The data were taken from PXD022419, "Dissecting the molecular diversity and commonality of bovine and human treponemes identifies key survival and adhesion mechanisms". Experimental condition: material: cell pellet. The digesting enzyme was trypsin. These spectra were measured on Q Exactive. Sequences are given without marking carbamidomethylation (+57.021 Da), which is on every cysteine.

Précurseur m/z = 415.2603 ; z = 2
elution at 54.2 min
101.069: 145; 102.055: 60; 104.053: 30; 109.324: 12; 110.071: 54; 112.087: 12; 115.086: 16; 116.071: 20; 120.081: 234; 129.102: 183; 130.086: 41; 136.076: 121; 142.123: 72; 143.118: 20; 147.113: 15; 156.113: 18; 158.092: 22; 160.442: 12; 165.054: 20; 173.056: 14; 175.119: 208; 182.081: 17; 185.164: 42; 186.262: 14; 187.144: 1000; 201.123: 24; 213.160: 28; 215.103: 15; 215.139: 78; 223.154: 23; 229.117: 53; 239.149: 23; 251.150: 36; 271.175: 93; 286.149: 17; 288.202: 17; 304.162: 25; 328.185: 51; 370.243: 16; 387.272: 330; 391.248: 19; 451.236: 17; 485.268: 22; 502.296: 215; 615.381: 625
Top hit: TIIDVLR [almost certain, 99%]
PTMs: none; Chemical formula: C37H68N10O11; Calculated monoisotopic mass: 828.5069 Da; Matched intensity: 69%; Precursor neutral mass: 828.506 Da; Order not fixed by the main ion series: T1-I2
Annotated peaks: 112.087 [imm. R-NH3], 158.092 [y1-NH3], 175.119 [y1], 185.164 [internal VL-CO], 187.144 [a2], 201.123 [internal ID-CO], 213.160 [internal VL], 215.103 [internal DV], 215.139 [b2], 229.117 [internal ID], 271.175 [y2-NH3], 288.202 [y2], 328.185 [internal IDV], 370.243 [y3-NH3], 387.272 [y3], 485.268 [y4-NH3], 502.296 [y4], 615.381 [y5]